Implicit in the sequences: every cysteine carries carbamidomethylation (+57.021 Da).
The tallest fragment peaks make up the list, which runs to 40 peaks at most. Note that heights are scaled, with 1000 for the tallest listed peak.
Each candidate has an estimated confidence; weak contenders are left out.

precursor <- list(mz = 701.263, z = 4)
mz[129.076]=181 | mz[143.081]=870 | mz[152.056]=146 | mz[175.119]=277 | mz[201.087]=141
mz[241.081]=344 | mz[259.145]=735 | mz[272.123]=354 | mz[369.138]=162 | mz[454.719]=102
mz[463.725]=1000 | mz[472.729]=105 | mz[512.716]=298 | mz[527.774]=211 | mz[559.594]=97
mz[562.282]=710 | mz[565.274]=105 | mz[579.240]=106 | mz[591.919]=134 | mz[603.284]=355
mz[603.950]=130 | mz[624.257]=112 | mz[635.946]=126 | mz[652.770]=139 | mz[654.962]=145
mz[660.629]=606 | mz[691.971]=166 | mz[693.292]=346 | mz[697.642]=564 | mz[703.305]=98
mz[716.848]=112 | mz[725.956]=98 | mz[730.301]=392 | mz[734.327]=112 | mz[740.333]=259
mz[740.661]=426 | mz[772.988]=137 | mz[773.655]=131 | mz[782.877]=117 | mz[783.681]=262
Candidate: AAEEQGDDQDS[Phospho]EKS[Phospho]KPAGS[Phospho]DGERR, 75% / anything else, 25%
Measured neutral mass: 2801.023 Da
Assignments: b2 (143.081), y1 (175.119), y4^2 (259.145), b3 (272.123), y9-H3PO4^2 (463.725), y9^2 (512.716), y10-H3PO4^2 (527.774)

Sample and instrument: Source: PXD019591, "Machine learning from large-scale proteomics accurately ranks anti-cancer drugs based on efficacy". The analysed material came from Homo sapiens. Experimental condition: material: cancer cell line. Digested with trypsin. Instrument used: Q Exactive Plus.